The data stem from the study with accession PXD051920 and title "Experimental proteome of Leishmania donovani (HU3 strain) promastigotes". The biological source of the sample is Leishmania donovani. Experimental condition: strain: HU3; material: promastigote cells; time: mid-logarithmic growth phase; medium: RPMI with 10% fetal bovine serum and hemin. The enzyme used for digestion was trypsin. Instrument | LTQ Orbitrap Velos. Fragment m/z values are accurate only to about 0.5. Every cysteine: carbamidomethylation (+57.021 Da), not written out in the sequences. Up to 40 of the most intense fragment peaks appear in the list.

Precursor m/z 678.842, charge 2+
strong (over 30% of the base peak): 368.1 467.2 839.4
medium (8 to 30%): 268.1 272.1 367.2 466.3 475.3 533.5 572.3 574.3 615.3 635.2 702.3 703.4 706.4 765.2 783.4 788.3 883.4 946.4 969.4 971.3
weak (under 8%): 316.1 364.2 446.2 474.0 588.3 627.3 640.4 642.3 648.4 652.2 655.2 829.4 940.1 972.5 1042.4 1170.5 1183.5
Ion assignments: y4 = 475.3; y5 +V = 574.3; y6 +Q = 702.3; y7 +H = 839.4; y10 +SIM = 1170.5; b6 = 655.2; b7 +Q = 783.4; b9 +VS = 969.4; a6 = 627.3; y9-H2O^2 or b10-H2O^2 = 533.5
Proposed sequence: DASIMHQVSNVR
Posterior probability: 0.99
Other possibilities: none found
Mods: none
Formula: C55H93N19O19S
Matched intensity: 27%
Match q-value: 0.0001
Protein: ATP-dependent DNA helicase (CGC20_36170, A0A504XUZ3)